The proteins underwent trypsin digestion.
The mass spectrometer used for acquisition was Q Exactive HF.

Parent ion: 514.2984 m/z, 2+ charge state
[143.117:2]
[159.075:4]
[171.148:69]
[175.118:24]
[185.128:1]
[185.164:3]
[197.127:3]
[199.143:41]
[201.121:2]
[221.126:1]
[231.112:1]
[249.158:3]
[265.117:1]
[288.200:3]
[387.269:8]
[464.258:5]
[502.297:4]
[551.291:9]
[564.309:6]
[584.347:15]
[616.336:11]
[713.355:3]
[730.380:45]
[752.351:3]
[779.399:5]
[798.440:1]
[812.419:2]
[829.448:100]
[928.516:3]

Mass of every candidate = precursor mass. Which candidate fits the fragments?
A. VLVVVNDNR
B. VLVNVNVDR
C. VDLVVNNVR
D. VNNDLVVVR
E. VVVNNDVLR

E, i.e. VVVNNDVLR.

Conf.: 99%
Peaks accounted for: 175.12 = y1, 288.20 = y2, 387.27 = y3, 502.30 = y4, 616.34 = y5, 730.38 = y6, 829.45 = y7, 928.52 = y8, 199.14 = b2, 713.36 = y6-NH3, 812.42 = y7-NH3, 171.15 = a2